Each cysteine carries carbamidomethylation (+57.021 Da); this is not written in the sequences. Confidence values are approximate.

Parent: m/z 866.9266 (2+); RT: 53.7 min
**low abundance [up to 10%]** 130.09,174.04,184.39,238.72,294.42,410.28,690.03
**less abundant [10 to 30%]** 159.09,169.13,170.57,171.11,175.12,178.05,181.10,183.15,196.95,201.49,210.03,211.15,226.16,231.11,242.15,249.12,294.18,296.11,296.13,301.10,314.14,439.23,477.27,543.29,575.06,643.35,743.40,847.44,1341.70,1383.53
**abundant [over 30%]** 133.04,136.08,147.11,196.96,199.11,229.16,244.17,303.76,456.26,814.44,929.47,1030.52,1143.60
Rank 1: EFDPTITDASLSPPSR - 0.99
PTMs: none
Elemental formula: C75H117N19O28
Calculated mass: 1731.8315 Da
Error: +4.1 ppm
Cleavages seen: 9 of 15
Source protein: Caldesmon 1 (CALD1, A0A3Q2I686)
Species: Equus caballus
Annotated peaks: y1 at 175.12, y4 at 456.26, y5 at 543.29, y7 at 743.40, y8 at 814.44, y9 at 929.47, y10 at 1030.52, y11 at 1143.60, y13 at 1341.70, y4-NH3 at 439.23, a2 at 249.12, internal DPT-H2O at 296.13, internal DPT at 314.14

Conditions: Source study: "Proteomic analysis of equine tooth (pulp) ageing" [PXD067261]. Species: Equus caballus. Digestion: trypsin. Tandem mass spectra were obtained on Q Exactive HF.